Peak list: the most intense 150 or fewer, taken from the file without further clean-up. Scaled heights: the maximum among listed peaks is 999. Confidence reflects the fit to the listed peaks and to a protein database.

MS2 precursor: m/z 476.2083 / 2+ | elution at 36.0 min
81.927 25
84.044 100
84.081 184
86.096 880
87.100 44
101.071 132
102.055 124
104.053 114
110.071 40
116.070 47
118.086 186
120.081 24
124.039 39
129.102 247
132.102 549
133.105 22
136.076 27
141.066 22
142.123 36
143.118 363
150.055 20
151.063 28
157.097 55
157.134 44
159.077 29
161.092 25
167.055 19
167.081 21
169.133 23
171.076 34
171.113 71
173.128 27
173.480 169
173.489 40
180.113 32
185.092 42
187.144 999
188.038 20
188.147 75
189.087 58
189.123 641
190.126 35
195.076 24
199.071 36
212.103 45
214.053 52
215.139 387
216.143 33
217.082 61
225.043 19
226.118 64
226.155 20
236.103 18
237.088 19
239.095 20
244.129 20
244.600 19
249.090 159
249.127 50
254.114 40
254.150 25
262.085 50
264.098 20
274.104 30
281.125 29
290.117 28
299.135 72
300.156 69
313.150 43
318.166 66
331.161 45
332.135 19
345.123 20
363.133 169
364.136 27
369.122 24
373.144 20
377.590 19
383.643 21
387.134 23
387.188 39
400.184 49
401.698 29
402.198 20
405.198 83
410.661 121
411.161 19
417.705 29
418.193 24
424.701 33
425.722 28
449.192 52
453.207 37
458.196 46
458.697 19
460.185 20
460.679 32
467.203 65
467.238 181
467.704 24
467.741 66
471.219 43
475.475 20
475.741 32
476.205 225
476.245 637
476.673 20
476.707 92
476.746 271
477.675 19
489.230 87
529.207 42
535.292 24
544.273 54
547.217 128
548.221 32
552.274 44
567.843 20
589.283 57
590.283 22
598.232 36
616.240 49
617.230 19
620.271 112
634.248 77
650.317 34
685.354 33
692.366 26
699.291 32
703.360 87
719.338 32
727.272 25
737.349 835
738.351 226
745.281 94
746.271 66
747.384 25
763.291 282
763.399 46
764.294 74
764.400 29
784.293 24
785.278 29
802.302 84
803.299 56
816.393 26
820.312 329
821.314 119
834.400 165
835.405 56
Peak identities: y1 at 132.10, y2 at 189.12, y3 at 318.17, y4 at 405.20, y6 at 589.28, b2 at 249.09, b3 at 363.13, b4 at 460.19, b5 at 547.22, b6 at 634.25, b7 at 763.29, b8 at 820.31, y2-H2O at 171.11, y3-H2O at 300.16, y4-H2O at 387.19, b2-CH4SO at 185.09, b3-CH4SO at 299.14, b3-H2O at 345.12, b5-H2O at 529.21, b6-H2O at 616.24, b7-CH4SO at 699.29, b7-H2O at 745.28, b7-NH3 at 746.27, b8-H2O at 802.30, precursor-H2O++ at 467.20, precursor++ at 476.21, int(SEG) at 274.10, imm(E-H2O) at 84.04, imm(L/I) at 86.10, imm(E) at 102.06, imm(M) at 104.05, imm(L/I) isotope at 87.10, y1 isotope at 133.11, y2 isotope at 190.13, b3 isotope at 364.14, precursor-H2O++ isotope at 467.70, precursor++ isotope at 476.71, b5 isotope at 548.22, y6 isotope at 590.28, b7 isotope at 764.29, b8-H2O isotope at 803.30, b8 isotope at 821.31
Rank 1: TM(ox)NPSSEGL
Probability: 99%
Chemical formula: C37H62N10O17S
Theoretical neutral mass: 950.4015 Da
Intensity explained: 39%
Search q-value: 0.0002

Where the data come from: The specimen is from Homo sapiens. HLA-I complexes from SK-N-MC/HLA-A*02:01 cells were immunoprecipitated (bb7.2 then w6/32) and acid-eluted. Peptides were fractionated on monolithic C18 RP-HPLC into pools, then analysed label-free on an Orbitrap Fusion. Experimental condition: run type: fraction series; strain: SK-N-MC expressing HLA-A*02:01; material: cells; health: Ewing sarcoma; treatment: interferon gamma; dose: 100 IU/mL; time: 24 h; extract: HLA class I peptides (bb7.2 immunoprecipitation); fraction: 3. Prep note: protease digestion skipped. Data were collected with HCD fragmentation on Orbitrap Fusion.